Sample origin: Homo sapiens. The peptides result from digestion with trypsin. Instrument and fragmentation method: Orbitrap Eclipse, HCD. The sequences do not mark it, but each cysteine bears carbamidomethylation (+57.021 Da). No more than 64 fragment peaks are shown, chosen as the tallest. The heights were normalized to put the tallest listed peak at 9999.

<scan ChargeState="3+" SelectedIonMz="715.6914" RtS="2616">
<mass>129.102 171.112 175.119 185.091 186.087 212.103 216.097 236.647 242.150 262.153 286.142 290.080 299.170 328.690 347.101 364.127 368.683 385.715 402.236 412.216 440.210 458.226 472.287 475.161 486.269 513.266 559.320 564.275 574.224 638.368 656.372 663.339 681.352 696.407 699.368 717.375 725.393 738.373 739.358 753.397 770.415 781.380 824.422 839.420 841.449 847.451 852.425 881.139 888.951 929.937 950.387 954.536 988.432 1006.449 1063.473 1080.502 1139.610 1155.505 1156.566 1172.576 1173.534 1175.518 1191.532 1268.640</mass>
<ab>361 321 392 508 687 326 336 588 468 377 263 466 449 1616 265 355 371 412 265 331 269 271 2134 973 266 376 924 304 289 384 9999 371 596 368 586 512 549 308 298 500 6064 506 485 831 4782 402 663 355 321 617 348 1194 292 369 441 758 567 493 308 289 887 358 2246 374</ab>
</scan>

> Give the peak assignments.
{"175.119": "y1", "262.153": "y2", "472.287": "y4", "236.647": "y4^2+", "559.320": "y5", "656.372": "y6", "328.690": "y6^2+", "770.415": "y7", "385.715": "y7^2+", "841.449": "y8", "954.536": "y9", "1139.610": "y11", "242.150": "b3", "717.375": "b8", "1006.449": "b10", "1063.473": "b11", "1191.532": "b12", "638.368": "y6-H2O", "824.422": "y8-NH3", "412.216": "b5-H2O", "513.266": "b6-H2O", "699.368": "b8-H2O", "988.432": "b10-H2O", "171.112": "internal GI", "185.091": "internal PS", "186.087": "internal GQ", "212.103": "internal NP", "290.080": "internal CE", "299.170": "internal GQI", "347.101": "internal CEG", "475.161": "internal CEGQ"}

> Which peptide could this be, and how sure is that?
AGISTTSVCEGQIANPSPISR [near certain, 99%]

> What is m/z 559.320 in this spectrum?
The peak at m/z 559.320 belongs to y5, i.e. the last 5 residues (SPISR), charge 1+.

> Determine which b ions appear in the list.
b3, b8, b10, b11 and b12.

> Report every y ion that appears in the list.
y1, y2, y4, y5, y6, y7, y8, y9 and y11.

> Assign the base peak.
m/z 656.372 represents y6, namely the last 6 residues (PSPISR), charge 1+.